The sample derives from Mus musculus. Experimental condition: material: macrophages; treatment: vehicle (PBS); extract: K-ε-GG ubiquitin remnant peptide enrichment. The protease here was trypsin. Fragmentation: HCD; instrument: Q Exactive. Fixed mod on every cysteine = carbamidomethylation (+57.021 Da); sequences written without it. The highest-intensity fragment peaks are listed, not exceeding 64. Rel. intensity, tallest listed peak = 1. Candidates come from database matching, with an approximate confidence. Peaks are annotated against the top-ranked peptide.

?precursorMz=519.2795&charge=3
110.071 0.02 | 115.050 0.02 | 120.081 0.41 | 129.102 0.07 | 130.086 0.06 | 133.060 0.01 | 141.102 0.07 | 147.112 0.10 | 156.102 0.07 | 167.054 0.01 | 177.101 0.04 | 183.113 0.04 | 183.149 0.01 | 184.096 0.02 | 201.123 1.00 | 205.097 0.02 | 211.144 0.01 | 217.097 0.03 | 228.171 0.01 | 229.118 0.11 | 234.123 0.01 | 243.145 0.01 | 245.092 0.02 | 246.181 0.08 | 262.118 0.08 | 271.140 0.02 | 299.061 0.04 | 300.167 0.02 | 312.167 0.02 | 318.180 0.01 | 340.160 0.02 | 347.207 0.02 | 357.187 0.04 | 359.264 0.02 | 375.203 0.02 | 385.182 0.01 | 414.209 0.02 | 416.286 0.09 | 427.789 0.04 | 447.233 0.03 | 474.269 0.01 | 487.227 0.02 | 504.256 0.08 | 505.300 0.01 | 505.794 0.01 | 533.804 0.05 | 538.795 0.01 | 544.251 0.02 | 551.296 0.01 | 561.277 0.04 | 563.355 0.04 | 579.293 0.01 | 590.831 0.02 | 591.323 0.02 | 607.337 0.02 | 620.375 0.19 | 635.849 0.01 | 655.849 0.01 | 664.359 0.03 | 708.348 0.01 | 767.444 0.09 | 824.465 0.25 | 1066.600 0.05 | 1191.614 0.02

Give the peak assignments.
147.11: y1
246.18: y2
359.26: y3
416.29: y4
563.36: y5
620.38: y6
767.44: y7
824.47: y8
1066.60: y9
533.80: y9++
590.83: y10++
664.36: y11++
229.12: b2
129.10: y1-H2O
130.09: y1-NH3
228.17: y2-H2O
655.85: y11-NH3++
201.12: a2
177.10: internal GF-CO
205.10: internal GF
234.12: internal FN-CO
262.12: internal FN
300.17: internal K(+114.04)G
318.18: internal FGL
357.19: internal NK(+114.04)
375.20: internal IFN
414.21: internal NK(+114.04)G
447.23: internal K(+114.04)GF
504.26: internal FNK(+114.04)
561.28: internal FNK(+114.04)G
120.08: immonium F

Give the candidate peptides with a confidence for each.
- DIFNK(+114.04)GFGFGLVK (high)

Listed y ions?
y1, y2, y3, y4, y5, y6, y7, y8, y9, y10 and y11.

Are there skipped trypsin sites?
No, none.

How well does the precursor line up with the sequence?
The error is -1.8 ppm relative to the theoretical m/z of 519.2804.

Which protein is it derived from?
Non-selective voltage-gated ion channel VDAC2 (Vdac2, Q60930), residues 28 to 40.